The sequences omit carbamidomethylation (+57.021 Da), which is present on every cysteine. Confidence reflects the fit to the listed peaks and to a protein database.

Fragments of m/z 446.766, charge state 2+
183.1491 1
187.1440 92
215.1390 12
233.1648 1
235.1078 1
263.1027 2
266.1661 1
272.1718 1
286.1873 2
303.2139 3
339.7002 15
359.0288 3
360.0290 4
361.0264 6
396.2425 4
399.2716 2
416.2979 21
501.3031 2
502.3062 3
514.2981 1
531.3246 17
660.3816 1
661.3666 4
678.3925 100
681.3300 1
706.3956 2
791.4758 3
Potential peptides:
1. TIFDIKR - very high, 99%
Modified residues: none; Formula: C41H69N11O11; Calculated mass: 891.5178 Da; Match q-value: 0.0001; Taxon: Chaetomium thermophilum; Observed mass: 891.517 Da; Order taken from the database: K6-R7
Peaks accounted for:
187.1440,a(2)
215.1390,b(2)
235.1078,internal-FD-28
263.1027,internal-FD
266.1661,y(4)(2+)
286.1873,y(2)-17
303.2139,y(2)
339.7002,y(5)(2+)
396.2425,y(6)(2+)
399.2716,y(3)-17
416.2979,y(3)
514.2981,y(4)-17
531.3246,y(4)
660.3816,y(5)-18
661.3666,y(5)-17
678.3925,y(5)
791.4758,y(6)

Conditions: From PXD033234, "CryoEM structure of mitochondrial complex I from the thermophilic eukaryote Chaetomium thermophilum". The origin of the sample is Thermochaetoides thermophila. Sample details: material: purified mitochondrial complex I. Digested with trypsin. Spectra from Orbitrap Fusion Lumos, fragmentation method HCD.